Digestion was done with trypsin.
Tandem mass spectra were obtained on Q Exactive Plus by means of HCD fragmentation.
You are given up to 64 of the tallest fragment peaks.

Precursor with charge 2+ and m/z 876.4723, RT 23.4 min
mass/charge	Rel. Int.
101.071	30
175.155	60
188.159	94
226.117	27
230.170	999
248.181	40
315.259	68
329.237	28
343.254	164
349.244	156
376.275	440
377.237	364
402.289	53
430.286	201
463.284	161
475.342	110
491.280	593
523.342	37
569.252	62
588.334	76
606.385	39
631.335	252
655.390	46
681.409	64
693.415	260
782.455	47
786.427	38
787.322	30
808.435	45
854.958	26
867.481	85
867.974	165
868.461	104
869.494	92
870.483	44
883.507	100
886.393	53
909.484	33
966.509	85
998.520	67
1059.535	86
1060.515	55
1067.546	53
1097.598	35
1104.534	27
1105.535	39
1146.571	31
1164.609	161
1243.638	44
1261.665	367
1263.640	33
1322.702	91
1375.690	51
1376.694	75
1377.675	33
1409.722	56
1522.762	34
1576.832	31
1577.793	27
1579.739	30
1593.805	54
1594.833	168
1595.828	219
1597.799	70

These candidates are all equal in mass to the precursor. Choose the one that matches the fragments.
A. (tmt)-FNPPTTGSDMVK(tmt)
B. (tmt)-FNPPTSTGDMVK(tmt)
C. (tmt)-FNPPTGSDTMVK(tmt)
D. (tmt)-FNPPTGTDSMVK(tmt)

D, sequence (tmt)-FNPPTGTDSMVK(tmt). Matched b and y ion counts: 16 for A, 15 for B, 16 for C and 19 for D.

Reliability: 0.99
Annotation: tag ion = 230.170, b(2) = 491.280, y(1) = 376.275, y(10) = 1261.665, b(1) = 377.237, y(4) = 693.415, y(10) 2+ = 631.335, precursor-NH3 2+ = 867.974, a(2) = 463.284, y(9) = 1164.609, a(1) = 349.244, y(2) = 475.342, b(8) = 1059.535, y(7) = 966.509, precursor-H2O 2+ = 867.481, b(3) = 588.334, b(11) = 1376.694, int PPTGTD = 569.252, y(8) = 1067.546, y(11) = 1375.690, y(5) = 808.435, y(10)-H2O = 1243.638, y(3) = 606.385, b(5) = 786.427, y(6) = 909.484, b(9) = 1146.571